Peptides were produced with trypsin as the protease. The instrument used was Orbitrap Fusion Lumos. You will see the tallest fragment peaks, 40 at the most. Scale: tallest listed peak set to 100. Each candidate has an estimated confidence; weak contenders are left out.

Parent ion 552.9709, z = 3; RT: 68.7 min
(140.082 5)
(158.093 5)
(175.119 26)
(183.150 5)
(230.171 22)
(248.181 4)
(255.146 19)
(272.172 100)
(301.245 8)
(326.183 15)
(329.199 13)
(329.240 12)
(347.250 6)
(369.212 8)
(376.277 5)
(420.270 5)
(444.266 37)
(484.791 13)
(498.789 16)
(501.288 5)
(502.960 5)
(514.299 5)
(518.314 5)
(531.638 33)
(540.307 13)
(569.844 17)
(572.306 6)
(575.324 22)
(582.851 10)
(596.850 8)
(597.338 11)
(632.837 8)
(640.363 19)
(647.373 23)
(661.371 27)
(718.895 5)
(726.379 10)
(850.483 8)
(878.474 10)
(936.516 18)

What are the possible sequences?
{"(tmt)-VN(deam)GRPLEM(ox)IEPR": "98%"}

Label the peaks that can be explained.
{"272.172": "y2", "444.266": "b2", "531.638": "precursor-CH4SO^3", "175.119": "y1", "230.171": "cleaved tag", "255.146": "y2-NH3", "640.363": "b4-NH3", "936.516": "y8-CH4SO", "498.789": "b7^2", "329.199": "b4^2", "329.240": "b1", "597.338": "y5-CH4SO", "726.379": "y6-CH4SO", "301.245": "a1", "369.212": "b5-NH3^2", "572.306": "b8^2", "158.093": "y1-NH3", "501.288": "b3", "514.299": "y4"}

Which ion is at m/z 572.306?
That's b8^2 at m/z 572.306, in other words the first 8 residues (VNGRPLEM), charge 2+.